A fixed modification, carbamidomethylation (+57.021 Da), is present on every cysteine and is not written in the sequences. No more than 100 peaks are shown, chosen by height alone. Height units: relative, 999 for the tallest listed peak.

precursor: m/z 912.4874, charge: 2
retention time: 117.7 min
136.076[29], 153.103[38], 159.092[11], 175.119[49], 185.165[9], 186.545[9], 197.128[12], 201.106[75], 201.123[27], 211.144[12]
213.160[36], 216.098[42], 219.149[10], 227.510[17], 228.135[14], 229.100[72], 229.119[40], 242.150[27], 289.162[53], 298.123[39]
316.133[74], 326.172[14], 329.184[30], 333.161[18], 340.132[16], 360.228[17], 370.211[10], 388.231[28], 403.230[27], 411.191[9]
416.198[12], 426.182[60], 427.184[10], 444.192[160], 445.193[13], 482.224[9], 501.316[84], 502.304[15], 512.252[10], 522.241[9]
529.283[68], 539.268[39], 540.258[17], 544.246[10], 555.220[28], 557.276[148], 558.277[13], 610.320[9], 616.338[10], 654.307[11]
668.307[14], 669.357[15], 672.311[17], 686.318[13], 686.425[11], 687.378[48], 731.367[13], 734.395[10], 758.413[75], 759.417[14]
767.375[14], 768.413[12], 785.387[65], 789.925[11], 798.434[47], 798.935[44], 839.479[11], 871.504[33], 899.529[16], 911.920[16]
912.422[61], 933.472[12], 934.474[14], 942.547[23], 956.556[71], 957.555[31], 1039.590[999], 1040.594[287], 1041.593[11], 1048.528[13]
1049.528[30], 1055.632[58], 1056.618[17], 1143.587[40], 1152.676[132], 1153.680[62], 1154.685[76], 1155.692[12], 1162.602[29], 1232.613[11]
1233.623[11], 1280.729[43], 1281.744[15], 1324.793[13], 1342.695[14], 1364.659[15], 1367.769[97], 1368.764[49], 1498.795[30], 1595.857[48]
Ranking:
1. VEPMSQLPALAADIVGGR, probability 0.99
Mods: none
Chemical formula: C79H134N22O25S
Calculated mass: 1822.9611 Da
Precursor mass error: -0.5 ppm
Backbone bonds with an ion: 15 of 17
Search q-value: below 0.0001
From protein: Alcohol dehydrogenase GroES domain protein (Pden_1107, A1B121)
Protein's organism: Paracoccus denitrificans
Neutral mass: 1822.960 Da
Fragment annotation:
* 1039.590 = y11
* 1040.594 = y11 M+1
* 444.192 = internal PMSQ
* 557.276 = internal PMSQL
* 1152.676 = y12
* 1367.769 = y14
* 501.316 = y5
* 1154.685 = y12 M+2
* 758.413 = y8
* 201.106 = internal PM-CO
* 316.133 = internal PMS
* 229.100 = internal PM
* 785.387 = b7
* 1153.680 = y12 M+1
* 289.162 = y3
* 175.119 = y1
* 1368.764 = y14 M+1
* 1595.857 = y16
* 687.378 = y7
* 798.434 = y16²⁺
* 798.935 = y16²⁺ M+1
* 1280.729 = y13
* 216.098 = internal SQ
* 229.119 = b2
* 298.123 = internal PMS-H2O
* 213.160 = internal IV
* 871.504 = y9
* 329.184 = internal SQL
* 1498.795 = y15
* 1049.528 = b10-NH3
* 388.231 = y4
* 242.150 = internal QL
* 201.123 = a2
* 942.547 = y10
* 672.311 = b6
* 759.417 = y8 M+1
* 767.375 = b7-H2O
* 326.172 = b3
* 558.277 = internal PMSQL M+1
* 445.193 = internal PMSQ M+1
* 1155.692 = y12 M+3
* 211.144 = internal LP
* 1041.593 = y11 M+2
* 789.925 = y16-NH3²⁺
* 544.246 = b5
* 616.338 = y6
* 185.165 = internal IV-CO

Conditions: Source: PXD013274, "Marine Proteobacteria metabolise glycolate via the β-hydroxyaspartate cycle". Origin (species): Paracoccus denitrificans PD1222. Recorded for this sample: strain: PD1222; material: cells; time: mid-exponential phase; extract: SDS lysate, tryptic peptides (SP3). Protease: trypsin. Acquisition was done on Q Exactive.